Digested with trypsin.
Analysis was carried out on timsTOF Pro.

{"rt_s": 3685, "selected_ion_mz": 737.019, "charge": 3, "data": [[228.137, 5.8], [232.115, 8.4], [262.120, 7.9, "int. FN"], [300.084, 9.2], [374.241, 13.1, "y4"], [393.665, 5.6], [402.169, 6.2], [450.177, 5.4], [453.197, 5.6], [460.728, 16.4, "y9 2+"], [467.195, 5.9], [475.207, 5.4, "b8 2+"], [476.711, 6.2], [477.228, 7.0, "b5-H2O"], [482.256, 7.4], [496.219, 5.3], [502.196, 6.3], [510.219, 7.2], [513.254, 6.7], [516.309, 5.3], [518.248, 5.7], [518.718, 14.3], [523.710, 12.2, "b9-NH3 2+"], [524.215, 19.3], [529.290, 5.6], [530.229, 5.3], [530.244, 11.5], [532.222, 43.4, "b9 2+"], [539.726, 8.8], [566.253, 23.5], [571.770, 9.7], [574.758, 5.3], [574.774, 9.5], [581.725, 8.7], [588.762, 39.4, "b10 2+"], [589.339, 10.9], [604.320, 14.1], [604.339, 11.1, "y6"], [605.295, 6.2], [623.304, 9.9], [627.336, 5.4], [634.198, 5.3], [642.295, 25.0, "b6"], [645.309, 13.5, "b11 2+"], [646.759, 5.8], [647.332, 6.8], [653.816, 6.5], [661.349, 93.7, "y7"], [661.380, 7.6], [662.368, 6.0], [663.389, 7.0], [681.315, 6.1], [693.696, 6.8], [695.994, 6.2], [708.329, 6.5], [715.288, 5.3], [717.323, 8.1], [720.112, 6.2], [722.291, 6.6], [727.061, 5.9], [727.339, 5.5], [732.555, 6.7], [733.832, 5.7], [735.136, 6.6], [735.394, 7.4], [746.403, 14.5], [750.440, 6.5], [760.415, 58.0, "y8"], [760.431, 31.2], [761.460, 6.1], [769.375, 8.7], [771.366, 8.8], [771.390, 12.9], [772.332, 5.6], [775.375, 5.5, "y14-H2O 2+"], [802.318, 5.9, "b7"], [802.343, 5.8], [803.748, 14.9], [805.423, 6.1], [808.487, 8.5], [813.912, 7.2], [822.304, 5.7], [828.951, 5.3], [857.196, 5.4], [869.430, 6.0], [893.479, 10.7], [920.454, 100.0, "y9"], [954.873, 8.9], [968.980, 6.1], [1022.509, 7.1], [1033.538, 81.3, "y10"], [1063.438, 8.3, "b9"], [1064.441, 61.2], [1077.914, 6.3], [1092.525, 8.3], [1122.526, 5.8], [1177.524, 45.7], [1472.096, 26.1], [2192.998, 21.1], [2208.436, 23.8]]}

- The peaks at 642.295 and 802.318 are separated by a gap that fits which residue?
  The match is cysteine (C) with carbamidomethylation: gap 160.023, residue mass 160.031.

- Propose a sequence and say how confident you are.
  SVNHGFC[+57.0215]FNILC[+57.0215]VGETGLGK - 99%

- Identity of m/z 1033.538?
  m/z 1033.538 is identified as y10, representing the last 10 residues (LCVGETGLGK), charge 1+.